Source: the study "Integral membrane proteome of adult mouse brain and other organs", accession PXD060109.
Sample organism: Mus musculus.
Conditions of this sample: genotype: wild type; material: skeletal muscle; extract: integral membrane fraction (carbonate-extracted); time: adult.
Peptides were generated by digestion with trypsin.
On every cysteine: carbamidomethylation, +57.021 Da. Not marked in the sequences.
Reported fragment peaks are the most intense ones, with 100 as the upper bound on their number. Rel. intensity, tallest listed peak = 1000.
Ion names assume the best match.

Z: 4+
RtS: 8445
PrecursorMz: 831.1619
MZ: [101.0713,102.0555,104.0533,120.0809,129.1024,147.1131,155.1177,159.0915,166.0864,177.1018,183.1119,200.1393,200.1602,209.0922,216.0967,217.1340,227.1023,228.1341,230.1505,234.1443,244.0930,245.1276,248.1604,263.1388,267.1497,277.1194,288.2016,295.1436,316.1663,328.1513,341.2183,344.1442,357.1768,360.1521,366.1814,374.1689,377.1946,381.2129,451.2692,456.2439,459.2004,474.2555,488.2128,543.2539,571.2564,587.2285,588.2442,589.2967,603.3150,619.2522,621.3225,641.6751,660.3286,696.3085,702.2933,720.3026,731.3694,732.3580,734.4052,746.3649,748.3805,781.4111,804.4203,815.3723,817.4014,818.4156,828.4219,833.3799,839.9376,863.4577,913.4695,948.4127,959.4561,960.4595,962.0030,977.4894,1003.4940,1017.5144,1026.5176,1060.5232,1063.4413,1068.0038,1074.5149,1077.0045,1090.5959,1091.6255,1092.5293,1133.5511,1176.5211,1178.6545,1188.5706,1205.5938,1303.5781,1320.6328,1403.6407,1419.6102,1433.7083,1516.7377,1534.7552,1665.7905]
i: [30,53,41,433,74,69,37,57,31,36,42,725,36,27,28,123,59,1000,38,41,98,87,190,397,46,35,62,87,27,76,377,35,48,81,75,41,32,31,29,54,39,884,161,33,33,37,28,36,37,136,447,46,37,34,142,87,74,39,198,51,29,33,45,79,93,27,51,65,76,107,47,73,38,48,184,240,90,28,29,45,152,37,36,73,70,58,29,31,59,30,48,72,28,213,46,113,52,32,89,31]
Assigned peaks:
- y1, 147.1131
- y2, 234.1443
- y3, 381.2129
- y13^2, 804.4203
- y14^2, 839.9376
- y15^2, 913.4695
- y16^2, 962.0030
- y16^3, 641.6751
- y17^2, 1026.5176
- b2, 295.1436
- b3, 366.1814
- b6, 696.3085
- y1-18, 129.1024
- y8-18^2, 474.2555
- y17-18^2, 1017.5144
- a2, 267.1497
- internal PFA, 316.1663
- internal FEP, 374.1689
- internal CGLQ, 459.2004
- immonium Q, 101.0713
- immonium E, 102.0555
- immonium M, 104.0533
- immonium F, 120.0809
- immonium W, 159.0915
Proposed sequence: FFAICGLQEGFEPFAINMQRPVTTWFSK (0.90)
PTMs: only the fixed ones
Mass error: +1.0 ppm
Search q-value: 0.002
Source protein: Ryanodine receptor 1 (Ryr1, E9PZQ0)
Protein's organism: Mus musculus
Precursor neutral mass: 3320.618 Da
Residues whose order the peaks leave open: I4-G6, L7-F11, I16-W25
Probable second peptide in the scan: NIIPFDQMTIDDLNEIFPETK (3+, m/z 831.74): b2 228.1341, y2 248.1604, b3 341.2183, y5 621.3225, y6 734.4052, b7 828.4219, y8 977.4894, y11 1320.6328, b12 1403.6407, y12 1433.7083, b13 1516.7377, y13 1534.7552, y14 1665.7905